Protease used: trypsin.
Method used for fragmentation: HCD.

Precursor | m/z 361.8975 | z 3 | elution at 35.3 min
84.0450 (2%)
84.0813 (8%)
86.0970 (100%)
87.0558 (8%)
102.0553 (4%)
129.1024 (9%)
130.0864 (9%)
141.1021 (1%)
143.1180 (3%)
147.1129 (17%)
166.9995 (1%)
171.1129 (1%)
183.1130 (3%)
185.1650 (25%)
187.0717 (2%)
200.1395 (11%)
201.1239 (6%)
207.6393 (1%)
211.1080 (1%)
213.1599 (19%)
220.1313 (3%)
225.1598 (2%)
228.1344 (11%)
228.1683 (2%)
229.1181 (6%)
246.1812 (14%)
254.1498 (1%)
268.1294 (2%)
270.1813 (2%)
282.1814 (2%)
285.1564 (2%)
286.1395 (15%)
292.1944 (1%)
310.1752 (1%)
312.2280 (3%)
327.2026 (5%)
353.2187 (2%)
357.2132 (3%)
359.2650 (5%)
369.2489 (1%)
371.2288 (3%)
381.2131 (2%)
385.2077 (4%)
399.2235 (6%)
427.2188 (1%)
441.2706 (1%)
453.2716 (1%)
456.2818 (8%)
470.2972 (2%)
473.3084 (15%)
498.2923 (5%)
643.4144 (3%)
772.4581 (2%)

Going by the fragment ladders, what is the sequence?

For precursor m/z 361.8975 and charge 3+: neutral mass 1082.671 Da.

y series, C-terminal residue first, counted from water plus a proton (19.018):
y1 147.1129: +128.0951 = K
y2 246.1812: +99.0683 = V
y3 359.2650: +113.0838 = L/I
y4 473.3084: +114.0434 = N
y6 643.4144: +170.1060 = perhaps A + V, or G + L/I (order unknown)
y7 772.4581: +129.0437 = E
Subtracting the last y ion from MH+: 311.22 = a gap that this step does not resolve

In the b series, reading runs from the N-terminus and begins at a proton (1.007):
b2 213.1599: +212.1526 = perhaps L/I + V (order unknown)
b3 312.2280: +99.0681 = V
b4 441.2706: +129.0426 = E
b5 498.2923: +57.0217 = G

Across the two ladders, b 498.2923 to the complement of y 473.3084: 113.08 = L/I

So far the sequence reads [212.1526 Da]VEGLNLVK, with masses in place of the unread parts. L is written for L/I.

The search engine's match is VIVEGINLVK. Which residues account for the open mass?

VI accounts for the 212.1526 gap (calc. 212.152).
Whole peptide: calculated 1082.670 Da, measured 1082.671.

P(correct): 99%
Peak identities:
| m/z | ion |
|---|---|
| 84.0450 | imm E-H2O |
| 84.0813 | imm K-NH3 |
| 86.0970 | imm L/I |
| 87.0558 | imm N |
| 102.0553 | imm E |
| 129.1024 | y1-H2O |
| 130.0864 | y1-NH3 |
| 143.1180 | int. GI-CO |
| 147.1129 | y1 |
| 171.1129 | int. GI |
| 185.1650 | a2 |
| 187.0717 | int. EG |
| 200.1395 | int. IN-CO |
| 201.1239 | int. VE-CO |
| 211.1080 | int. VE-H2O |
| 213.1599 | b2 |
| 228.1344 | int. IN |
| 229.1181 | int. VE |
| 246.1812 | y2 |
| 268.1294 | int. VEG-H2O |
| 285.1564 | int. GIN |
| 286.1395 | int. VEG |
| 312.2280 | b3 |
| 327.2026 | int. NLV |
| 359.2650 | y3 |
| 399.2235 | int. IVEG |
| 441.2706 | b4 |
| 456.2818 | y4-NH3 |
| 470.2972 | a5 |
| 473.3084 | y4 |
| 498.2923 | b5 |
| 643.4144 | y6 |
| 772.4581 | y7 |